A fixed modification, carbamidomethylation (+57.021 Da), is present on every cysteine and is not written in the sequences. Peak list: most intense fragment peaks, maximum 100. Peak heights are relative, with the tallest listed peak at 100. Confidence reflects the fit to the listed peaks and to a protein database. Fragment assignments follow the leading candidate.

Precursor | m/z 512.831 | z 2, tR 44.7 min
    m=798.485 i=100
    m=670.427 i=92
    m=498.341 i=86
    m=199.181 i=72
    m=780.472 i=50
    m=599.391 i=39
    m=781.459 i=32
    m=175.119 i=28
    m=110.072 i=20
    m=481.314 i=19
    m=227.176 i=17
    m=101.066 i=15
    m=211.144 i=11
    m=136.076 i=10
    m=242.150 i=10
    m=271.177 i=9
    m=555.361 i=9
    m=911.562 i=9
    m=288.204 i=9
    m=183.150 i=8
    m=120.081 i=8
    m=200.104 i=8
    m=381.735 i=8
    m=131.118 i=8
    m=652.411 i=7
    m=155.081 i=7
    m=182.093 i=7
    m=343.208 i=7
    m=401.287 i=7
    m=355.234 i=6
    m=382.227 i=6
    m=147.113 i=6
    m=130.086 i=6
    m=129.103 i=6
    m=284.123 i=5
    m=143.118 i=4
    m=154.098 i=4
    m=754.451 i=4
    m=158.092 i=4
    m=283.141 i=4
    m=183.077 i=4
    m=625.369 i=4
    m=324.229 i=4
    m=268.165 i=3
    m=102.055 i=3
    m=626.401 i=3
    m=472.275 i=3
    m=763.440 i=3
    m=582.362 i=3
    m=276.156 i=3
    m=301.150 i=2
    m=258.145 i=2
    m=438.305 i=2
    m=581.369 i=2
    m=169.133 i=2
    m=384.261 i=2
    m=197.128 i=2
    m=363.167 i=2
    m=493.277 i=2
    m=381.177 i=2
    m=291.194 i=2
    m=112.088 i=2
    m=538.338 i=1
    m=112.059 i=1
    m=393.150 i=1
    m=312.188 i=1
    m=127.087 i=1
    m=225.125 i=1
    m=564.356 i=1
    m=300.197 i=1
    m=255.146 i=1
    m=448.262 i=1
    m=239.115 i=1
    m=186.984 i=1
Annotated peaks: 175.119 y1, 288.204 y2, 401.287 y3, 498.341 y4, 599.391 y5, 300.197 y5²⁺, 670.427 y6, 798.485 y7, 911.562 y8, 227.176 b2, 355.234 b3, 158.092 y1-NH3, 271.177 y2-NH3, 384.261 y3-NH3, 481.314 y4-NH3, 582.362 y5-NH3, 291.194 y5-H2O²⁺, 652.411 y6-H2O, 780.472 y7-H2O, 781.459 y7-NH3, 199.181 a2, 183.150 int(PL-CO), 200.104 int(QA), 211.144 int(PL), 242.150 int(LQ), 283.141 int(QAT-H2O), 301.150 int(QAT), 324.229 int(PLL), 112.088 imm(R-NH3)
Top hit: LLQATPLLR [0.99]
Modified residues: none
Explained intensity: 77%
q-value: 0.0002
Protein: Oligopeptide/dipeptide ABC transporter ATP-binding protein (TPE_2511, S6A1Y3)
Location: 258-266

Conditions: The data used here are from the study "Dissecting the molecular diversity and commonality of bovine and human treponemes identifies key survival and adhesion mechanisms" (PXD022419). Cleavage enzyme: trypsin. Acquisition instrument: Q Exactive.